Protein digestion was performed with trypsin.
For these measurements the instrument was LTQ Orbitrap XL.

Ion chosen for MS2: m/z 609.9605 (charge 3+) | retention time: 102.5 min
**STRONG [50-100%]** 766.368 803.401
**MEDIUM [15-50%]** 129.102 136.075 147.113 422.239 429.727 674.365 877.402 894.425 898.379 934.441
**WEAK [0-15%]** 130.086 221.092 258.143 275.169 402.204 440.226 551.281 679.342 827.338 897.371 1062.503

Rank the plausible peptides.
LQRFEEMQSQEFQK (confident)

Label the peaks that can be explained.
129.102 → y1-H2O
130.086 → y1-NH3
147.113 → y1
258.143 → y2-NH3
275.169 → y2
402.204 → b6(2+)
422.239 → y3
551.281 → y4
674.365 → b5
679.342 → y5
766.368 → y6
803.401 → b6
877.402 → y7-NH3
894.425 → y7
934.441 → b7
1062.503 → b8

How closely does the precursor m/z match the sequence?
With a calculated m/z of 609.9613, the error comes to -1.3 ppm.

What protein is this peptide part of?
Energy-dependent translational throttle protein EttA (ettA, Q88Q24), residues 291 to 304.

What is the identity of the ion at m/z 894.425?
m/z 894.425 is y7: the last 7 residues (QSQEFQK), charge 1+.